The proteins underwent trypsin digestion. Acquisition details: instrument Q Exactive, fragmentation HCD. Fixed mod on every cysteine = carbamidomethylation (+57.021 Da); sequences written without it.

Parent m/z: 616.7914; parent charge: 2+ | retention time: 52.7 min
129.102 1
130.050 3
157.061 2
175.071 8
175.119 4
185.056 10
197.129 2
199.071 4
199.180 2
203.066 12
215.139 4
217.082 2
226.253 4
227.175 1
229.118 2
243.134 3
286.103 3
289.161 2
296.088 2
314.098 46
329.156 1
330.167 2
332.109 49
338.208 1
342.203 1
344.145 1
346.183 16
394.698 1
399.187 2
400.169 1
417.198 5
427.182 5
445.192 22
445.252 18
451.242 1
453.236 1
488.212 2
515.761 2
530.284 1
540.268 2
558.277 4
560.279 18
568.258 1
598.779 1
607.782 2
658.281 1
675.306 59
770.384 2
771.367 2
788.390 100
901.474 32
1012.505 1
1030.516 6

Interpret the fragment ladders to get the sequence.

The uncharged mass of the precursor at m/z 616.7914 (2+) is 1231.568 Da.

y ions read from the C-terminal end; the starting point is water plus a proton (19.018):
y1 175.119: +156.101 = R
y2 289.161: +114.042 = N
y3 346.183: +57.022 = G
y4 445.252: +99.069 = V
y5 560.279: +115.027 = D
y6 675.306: +115.027 = D
y7 788.390: +113.084 = L/I
y8 901.474: +113.084 = L/I
y9 1030.516: +129.042 = E
From the final y ion to the full peptide (MH+): 202.06 = a gap that fits A + M, or D + S (order open)

We read the b series from the N-terminus, starting from a proton (1.007):
b2 203.066: +202.059 = a gap that fits A + M, or D + S (order open)
b3 332.109: +129.043 = E
b4 445.192: +113.083 = L/I
b5 558.277: +113.085 = L/I

Sequence with mass gaps: <202.059>ELLDDVGNR. L is written for L/I.

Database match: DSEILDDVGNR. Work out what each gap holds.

Gap 202.059 -> DS (202.059)
Whole peptide: calculated 1231.568 Da, measured 1231.568.

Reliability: 0.99
Explained peaks: 175.12 [y1] | 289.16 [y2] | 346.18 [y3] | 445.25 [y4] | 560.28 [y5] | 675.31 [y6] | 788.39 [y7] | 394.70 [y7++] | 901.47 [y8] | 451.24 [y8++] | 1030.52 [y9] | 515.76 [y9++] | 203.07 [b2] | 332.11 [b3] | 445.19 [b4] | 558.28 [b5] | 329.16 [y3-NH3] | 658.28 [y6-NH3] | 770.38 [y7-H2O] | 771.37 [y7-NH3] | 1012.51 [y9-H2O] | 185.06 [b2-H2O] | 314.10 [b3-H2O] | 427.18 [b4-H2O] | 540.27 [b5-H2O] | 175.07 [a2] | 417.20 [a4] | 530.28 [a5] | 607.78 [parent-H2O++] | 199.07 [int(SE-H2O)] | 199.18 [int(IL-CO)] | 215.14 [int(EI-CO)] | 217.08 [int(SE)] | 227.18 [int(IL)] | 229.12 [int(LD)] | 243.13 [int(EI)] | 330.17 [int(SEI)] | 342.20 [int(ILD)] | 344.15 [int(LDD)]